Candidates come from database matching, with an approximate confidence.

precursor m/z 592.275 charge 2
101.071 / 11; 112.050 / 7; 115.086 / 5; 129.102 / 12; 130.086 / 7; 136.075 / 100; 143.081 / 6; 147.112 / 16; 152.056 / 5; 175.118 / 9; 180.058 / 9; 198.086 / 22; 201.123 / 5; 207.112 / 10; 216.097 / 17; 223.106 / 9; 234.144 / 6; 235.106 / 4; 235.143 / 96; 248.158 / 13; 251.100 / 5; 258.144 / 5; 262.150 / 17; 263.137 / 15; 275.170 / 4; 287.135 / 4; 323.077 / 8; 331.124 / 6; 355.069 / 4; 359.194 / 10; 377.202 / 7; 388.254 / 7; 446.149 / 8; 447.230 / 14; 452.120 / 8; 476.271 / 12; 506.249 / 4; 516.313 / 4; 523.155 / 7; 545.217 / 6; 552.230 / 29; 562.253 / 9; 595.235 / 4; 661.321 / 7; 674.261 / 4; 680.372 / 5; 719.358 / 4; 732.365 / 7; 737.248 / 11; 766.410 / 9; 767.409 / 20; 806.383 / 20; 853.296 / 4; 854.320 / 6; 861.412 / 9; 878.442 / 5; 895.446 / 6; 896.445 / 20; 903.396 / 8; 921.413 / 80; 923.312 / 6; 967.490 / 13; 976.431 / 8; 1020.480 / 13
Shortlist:
- YVDSQDVETK: firm, 99%
Elemental formula: C50H78N12O21
Theoretical neutral mass: 1182.5404 Da
Backbone bonds with an ion: 8 of 9
Protein match: CTP synthase (pyrG, Q9KPC4)
Stretches of unproven order: Q5-D6
Identified fragments:
147.112 y1
248.158 y2
377.202 y3
476.271 y4
719.358 y6
806.383 y7
921.413 y8
1020.480 y9
263.137 b2
129.102 y1-H2O
130.086 y1-NH3
359.194 y3-H2O
903.396 y8-H2O
235.143 a2
198.086 internal-SQ-H2O
216.097 internal-SQ
331.124 internal-DSQ
446.149 internal-DSQD
101.071 imm Q
136.075 imm Y

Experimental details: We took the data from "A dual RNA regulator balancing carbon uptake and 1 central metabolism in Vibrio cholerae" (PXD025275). Taxon: Vibrio cholerae O1 biovar El Tor str. N16961. Recorded for this sample: material: cell lysate immunoprecipitate; genotype: wild type with empty vector control; treatment: anti-FLAG pull-down; medium: LB; time: mid-log phase. Proteins were digested with trypsin. The mass spectrometer used was Q Exactive Plus, with HCD as the fragmentation method.